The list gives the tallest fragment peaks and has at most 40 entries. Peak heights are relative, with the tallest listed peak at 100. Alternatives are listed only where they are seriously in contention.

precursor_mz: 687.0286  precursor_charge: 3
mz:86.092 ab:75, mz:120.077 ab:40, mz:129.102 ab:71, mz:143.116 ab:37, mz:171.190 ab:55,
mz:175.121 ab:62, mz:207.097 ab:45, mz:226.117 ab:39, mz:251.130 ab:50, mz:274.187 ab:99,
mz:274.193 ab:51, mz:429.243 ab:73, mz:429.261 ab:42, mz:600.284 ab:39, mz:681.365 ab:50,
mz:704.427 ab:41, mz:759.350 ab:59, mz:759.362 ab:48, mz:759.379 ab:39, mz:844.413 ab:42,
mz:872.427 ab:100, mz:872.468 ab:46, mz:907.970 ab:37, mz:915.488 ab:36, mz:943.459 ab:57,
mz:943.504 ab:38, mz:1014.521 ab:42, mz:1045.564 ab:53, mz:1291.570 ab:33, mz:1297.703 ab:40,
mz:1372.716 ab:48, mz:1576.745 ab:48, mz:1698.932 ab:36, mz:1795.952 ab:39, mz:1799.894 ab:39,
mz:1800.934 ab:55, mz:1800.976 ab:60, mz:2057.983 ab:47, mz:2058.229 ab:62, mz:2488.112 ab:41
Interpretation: GMERGDLLAANGGIFKPQGK, 90%
Modified residues: none
Elemental formula: C89H147N27O27S
Calculated mass: 2058.0680 Da
Matched intensity: 25%
Bond coverage: 5 of 19
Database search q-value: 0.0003
Source protein: Malate dehydrogenase (mdh, A0ABM9GRL2)
Protein positions: 96-115
Precursor neutral mass: 2058.064 Da
Peak labels:
| m/z | ion |
|---|---|
| 129.10 | y_1-H2O |
| 429.24 | y_4 |
| 681.37 | p-NH3+++ |
| 759.35 | b_7 |
| 872.43 | b_8 |
| 943.46 | b_9 |
| 1014.52 | b_10 |
| 1045.56 | y_10 |

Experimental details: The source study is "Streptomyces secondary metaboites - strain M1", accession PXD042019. The specimen is from Streptomyces globisporus. Recorded for this sample: strain: M1 (rhizosphere isolate); material: mycelium (intracellular proteins); time: 3 days; extract: tryptic/Lys-C peptides of TCA-precipitated protein. The proteins were cleaved with trypsin. These spectra were measured on TripleTOF 5600.